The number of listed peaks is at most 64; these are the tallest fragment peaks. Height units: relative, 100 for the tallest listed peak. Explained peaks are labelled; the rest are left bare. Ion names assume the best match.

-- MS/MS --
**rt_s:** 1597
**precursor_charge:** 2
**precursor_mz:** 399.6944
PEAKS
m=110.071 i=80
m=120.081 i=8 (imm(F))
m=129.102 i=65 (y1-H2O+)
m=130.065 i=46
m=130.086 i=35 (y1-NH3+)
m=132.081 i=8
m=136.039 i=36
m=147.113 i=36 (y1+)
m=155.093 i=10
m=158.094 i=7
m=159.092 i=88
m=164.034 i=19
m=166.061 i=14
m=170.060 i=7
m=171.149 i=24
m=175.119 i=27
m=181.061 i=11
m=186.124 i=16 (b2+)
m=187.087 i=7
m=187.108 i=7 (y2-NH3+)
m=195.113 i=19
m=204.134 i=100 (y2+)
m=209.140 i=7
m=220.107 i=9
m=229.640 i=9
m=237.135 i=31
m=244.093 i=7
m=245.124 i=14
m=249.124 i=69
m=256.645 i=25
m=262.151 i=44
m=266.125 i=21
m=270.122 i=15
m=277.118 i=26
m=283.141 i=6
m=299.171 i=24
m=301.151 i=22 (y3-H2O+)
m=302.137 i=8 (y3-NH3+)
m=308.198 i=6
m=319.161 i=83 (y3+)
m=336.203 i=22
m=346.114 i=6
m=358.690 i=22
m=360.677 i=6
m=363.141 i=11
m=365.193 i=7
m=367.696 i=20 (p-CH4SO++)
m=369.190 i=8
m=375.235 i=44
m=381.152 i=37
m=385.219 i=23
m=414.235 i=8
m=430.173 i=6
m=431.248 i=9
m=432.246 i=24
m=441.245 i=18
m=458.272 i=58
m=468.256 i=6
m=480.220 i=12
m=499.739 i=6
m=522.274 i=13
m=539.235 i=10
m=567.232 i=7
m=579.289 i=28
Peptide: KGFM[+15.9949]DGK
Assignment confidence: 95%
Mass error: +0.1 ppm
Matched intensity: 27%
Cleavages seen: 4 of 6
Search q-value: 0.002
Observed mass: 797.374 Da

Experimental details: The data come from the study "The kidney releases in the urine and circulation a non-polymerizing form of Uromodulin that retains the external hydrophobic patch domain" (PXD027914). This sample is of Homo sapiens origin. Sample details: material: urine; method: Orbitrap Exploris 480, FAIMS 3 compensation voltages, 180 min gradient. Peptides were generated by digestion with trypsin. Fragmented by HCD.